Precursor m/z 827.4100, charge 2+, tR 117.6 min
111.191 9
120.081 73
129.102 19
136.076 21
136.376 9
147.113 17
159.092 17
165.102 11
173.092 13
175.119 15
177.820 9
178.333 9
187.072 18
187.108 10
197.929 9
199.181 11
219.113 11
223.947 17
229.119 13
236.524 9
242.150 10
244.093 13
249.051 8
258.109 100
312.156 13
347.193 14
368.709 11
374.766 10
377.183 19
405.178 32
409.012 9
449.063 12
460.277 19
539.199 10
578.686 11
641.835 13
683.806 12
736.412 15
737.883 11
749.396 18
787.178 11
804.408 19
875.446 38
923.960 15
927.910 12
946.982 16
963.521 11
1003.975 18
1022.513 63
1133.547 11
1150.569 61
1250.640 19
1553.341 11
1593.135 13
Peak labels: 258.109 b3, 120.081 imm(F), 1022.513 y9, 1150.569 y10, 875.446 y8, 405.178 b4, 460.277 y4, 377.183 a4, 129.102 y1-H2O, 804.408 y7, 187.072 b2, 147.113 y1, 347.193 y3, 1133.547 y10-NH3, 219.113 int AF
Sequence: GEAFVQFASQEIAEK
Match probability: 50%
Other possibilities: GEAFVQFASQELAEK (confidence 50%)
These differ only by I and L, which have the same mass.
Measured neutral mass: 1652.805 Da

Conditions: The sample was sourced from Homo sapiens. K562 nuclei, UV-crosslinked (0.4 J/cm2) or not; serial poly(A) capture, RNase digestion; trypsin; direct injection or SAX pH fractions (or SCX for nuclear/cytoplasmic proteomes); nanoLC C18 180 min, Q Exactive Plus, DDA top12. Experimental condition: strain: K562; material: nuclear fraction; extract: total protein; method: nanoLC-MS/MS Q Exactive Plus, data-dependent. MS2 fragmentation method: HCD.